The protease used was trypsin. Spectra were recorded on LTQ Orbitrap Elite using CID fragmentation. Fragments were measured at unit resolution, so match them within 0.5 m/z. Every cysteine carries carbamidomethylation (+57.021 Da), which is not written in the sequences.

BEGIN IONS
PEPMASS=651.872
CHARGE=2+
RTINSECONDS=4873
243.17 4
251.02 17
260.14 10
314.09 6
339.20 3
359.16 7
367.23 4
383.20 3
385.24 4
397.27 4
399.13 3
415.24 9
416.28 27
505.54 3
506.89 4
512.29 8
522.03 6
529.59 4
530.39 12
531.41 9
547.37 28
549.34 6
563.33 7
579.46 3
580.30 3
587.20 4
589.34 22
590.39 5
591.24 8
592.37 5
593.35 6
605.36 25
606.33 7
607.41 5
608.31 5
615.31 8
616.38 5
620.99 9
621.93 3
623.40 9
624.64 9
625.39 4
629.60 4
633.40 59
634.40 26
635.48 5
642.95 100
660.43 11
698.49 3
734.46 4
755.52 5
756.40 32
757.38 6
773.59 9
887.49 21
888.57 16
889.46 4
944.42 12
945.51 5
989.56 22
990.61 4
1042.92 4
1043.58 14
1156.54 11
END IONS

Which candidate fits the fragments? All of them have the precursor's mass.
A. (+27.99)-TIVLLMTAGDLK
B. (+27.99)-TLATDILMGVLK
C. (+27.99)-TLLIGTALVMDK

B: (+27.99)-TLATDILMGVLK. The b and y ion matches total 6 for A, 19 for B and 6 for C.

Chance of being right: 0.90
Peak labels: 260.14 y2+ | 314.09 b3+ | 359.16 y3+ | 397.27 b4-H2O+ | 415.24 b4+ | 416.28 y4+ | 512.29 b5-H2O+ | 530.39 b5+ or y5-NH3+ | 547.37 y5+ | 615.31 a6+ | 642.95 precursor-H2O++ | 660.43 y6+ | 755.52 y7-H2O+ | 756.40 b7+ | 757.38 b7+ iso1 | 773.59 y7+ | 887.49 b8+ | 888.57 y8+ | 889.46 y8+ iso1 | 944.42 b9+ | 945.51 b9+ iso1 | 989.56 y9+ | 990.61 y9+ iso1 | 1043.58 b10+